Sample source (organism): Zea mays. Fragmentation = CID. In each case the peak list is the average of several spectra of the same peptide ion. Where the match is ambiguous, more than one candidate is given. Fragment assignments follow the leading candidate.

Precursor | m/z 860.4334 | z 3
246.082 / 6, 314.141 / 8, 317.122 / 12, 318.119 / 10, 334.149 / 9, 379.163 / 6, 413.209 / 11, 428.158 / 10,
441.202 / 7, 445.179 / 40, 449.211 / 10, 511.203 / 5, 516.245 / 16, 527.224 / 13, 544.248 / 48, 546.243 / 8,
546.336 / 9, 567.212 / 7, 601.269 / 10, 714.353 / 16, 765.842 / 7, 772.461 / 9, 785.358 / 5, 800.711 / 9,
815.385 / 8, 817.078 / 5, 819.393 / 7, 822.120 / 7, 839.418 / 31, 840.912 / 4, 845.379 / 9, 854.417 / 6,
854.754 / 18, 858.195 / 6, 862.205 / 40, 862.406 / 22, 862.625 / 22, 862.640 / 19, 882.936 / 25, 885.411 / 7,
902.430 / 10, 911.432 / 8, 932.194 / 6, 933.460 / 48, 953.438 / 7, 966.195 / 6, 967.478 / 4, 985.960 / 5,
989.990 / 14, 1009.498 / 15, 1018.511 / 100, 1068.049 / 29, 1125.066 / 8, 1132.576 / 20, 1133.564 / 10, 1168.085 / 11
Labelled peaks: y15++ = 839.42, y16++ = 882.94, y17++ = 933.46, y18++ = 989.99, y19++ = 1018.51, y20++ = 1068.05, b3+ = 317.12, b4+ = 445.18, b5+ = 544.25, b6+ = 601.27, b7+ = 714.35, b9+ = 902.43, y19-H2O++ = 1009.50, b4-NH3+ = 428.16, b5-NH3+ = 527.22, b9-NH3+ = 885.41, precursor-H2O+++ = 854.42, precursor-NH3+++ = 854.75, int(NAQ) = 314.14, int(NAQV) = 413.21
Suggested sequence: MNAQVGLTSPGFIGADVC(cam)HLNLHK
Posterior probability: 90%
Modified residues: carbamidomethylation on C18
Monoisotopic mass: 2578.2784 Da
Matched intensity: 57%
Order taken from the database: M1-A3, P10-K24